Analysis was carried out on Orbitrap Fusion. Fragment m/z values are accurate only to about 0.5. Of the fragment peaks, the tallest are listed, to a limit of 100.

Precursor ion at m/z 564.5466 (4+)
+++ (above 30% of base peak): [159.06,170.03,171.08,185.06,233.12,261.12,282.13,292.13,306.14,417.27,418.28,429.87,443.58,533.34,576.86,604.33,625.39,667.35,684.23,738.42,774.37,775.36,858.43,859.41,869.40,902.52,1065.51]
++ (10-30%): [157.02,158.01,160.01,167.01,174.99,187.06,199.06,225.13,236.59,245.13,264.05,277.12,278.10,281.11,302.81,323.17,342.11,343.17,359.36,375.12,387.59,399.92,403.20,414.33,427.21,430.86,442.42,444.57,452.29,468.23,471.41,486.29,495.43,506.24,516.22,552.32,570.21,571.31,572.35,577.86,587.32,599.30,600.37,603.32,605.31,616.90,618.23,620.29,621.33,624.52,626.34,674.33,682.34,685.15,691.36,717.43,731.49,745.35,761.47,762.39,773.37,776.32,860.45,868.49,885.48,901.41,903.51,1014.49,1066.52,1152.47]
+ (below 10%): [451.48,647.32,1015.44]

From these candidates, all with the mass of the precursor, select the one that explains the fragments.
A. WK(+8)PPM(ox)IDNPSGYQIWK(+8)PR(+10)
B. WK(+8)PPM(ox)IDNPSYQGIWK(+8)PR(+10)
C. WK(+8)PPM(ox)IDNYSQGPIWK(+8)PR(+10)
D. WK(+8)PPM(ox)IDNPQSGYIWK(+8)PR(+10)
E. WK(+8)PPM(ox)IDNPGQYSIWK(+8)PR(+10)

Choice B (WK(+8)PPM(ox)IDNPSYQGIWK(+8)PR(+10)). Tally of matched b and y ions: 18 for A, 21 for B, 12 for C, 16 for D and 16 for E.

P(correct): 99%
Fragment matches: Imm-W at 159.06, y1 at 185.06, y2 at 282.13, y4(2+) at 302.81, b2-NH3 at 306.14, b2 at 323.17, y5(2+) at 359.36, b3-NH3 at 403.20, y10(3+) at 417.27, y3 at 418.28, y8(2+) at 533.34, b9(2+) at 552.32, y9(2+) at 576.86, y4 at 604.33, y4 13C at 605.31, y10(2+) at 625.39, y11(2+) at 682.34, y5 at 717.43, y6 at 774.37, y6 13C at 775.36, y7-NH3 at 885.48, y7 at 902.52, y7 13C at 903.51, y8 at 1065.51, y8 13C at 1066.52